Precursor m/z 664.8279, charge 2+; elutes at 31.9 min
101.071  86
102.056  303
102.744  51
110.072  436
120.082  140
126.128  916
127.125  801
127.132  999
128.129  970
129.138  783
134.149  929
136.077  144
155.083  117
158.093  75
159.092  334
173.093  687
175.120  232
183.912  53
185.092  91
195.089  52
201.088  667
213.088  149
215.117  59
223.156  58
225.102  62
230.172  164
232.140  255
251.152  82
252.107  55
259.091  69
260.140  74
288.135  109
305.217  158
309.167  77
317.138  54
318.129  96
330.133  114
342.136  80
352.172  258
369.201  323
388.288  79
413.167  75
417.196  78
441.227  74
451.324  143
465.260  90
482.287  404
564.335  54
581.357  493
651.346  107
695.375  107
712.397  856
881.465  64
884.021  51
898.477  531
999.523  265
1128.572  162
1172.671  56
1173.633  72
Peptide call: AEETWMVIHGR (confidence 99%)
Mods: none; Formula: C58H89N17O17S; Precursor mass error: +5.2 ppm; Matched intensity: 50%; Backbone bonds with an ion: 9 of 10; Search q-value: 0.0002; Taxon: Mus musculus; Measured neutral mass: 1327.641 Da; Specificity: one end was not made by the enzyme; Residues whose order the peaks leave open: A1-E2
Fragment matches: 102.056 = Imm-E, 110.072 = Imm-H, 158.093 = y1-NH3, 159.092 = Imm-W, 173.093 = a2, 175.120 = y1, 195.089 = internal HG, 201.088 = b2, 215.117 = y2-NH3, 223.156 = internal IH-CO, 232.140 = y2, 251.152 = internal IH, 260.140 = internal TW-CO, 288.135 = internal TW, 318.129 = internal WM, 330.133 = b3, 352.172 = y3-NH3, 369.201 = y3, 413.167 = b4-H2O, 417.196 = internal WMV, 441.227 = y7-NH3++, 465.260 = y4-NH3, 482.287 = y4, 564.335 = y5-NH3, 581.357 = y5, 695.375 = y6-NH3, 712.397 = y6, 898.477 = y7, 999.523 = y8, 1128.572 = y9

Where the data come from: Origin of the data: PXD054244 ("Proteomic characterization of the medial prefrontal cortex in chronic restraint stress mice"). The sample was obtained from Mus musculus. Sample details: material: medial prefrontal cortex. Digest: trypsin. Acquisition was done on Orbitrap Fusion Lumos.